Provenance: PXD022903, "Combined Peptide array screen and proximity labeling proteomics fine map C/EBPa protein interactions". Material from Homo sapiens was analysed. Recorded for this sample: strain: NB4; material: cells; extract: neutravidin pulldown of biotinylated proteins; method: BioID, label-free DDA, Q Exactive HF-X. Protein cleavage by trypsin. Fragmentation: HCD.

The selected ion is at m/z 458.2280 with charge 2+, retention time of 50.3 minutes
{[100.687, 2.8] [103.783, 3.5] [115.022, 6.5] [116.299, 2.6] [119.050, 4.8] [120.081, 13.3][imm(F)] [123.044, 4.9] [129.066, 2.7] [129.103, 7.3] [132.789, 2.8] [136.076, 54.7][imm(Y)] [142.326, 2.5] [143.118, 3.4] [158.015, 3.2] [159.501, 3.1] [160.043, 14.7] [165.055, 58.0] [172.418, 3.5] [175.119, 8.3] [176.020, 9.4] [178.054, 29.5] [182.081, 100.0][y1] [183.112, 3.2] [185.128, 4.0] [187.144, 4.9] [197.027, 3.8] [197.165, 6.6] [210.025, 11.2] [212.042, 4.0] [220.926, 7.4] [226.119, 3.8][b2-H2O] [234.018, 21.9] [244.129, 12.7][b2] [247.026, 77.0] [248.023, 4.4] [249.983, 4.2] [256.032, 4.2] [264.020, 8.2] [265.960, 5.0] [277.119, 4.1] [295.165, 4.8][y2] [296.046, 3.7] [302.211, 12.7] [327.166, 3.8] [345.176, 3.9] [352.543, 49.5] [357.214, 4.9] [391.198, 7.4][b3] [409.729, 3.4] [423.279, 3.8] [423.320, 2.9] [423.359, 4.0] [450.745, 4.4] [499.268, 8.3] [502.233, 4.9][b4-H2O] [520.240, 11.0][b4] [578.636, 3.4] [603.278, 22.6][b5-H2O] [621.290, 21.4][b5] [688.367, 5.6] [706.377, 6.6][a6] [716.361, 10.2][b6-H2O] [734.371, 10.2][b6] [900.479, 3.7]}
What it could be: {"KDFETLY": "98%"}
Mods: none | Formula: C43H62N8O14 | Mass error: +3.2 ppm | Bond coverage: 5 of 6 | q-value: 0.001 | Source protein: Dachshund homolog 1 (DACH1, Q9UI36) | Observed mass: 914.441 Da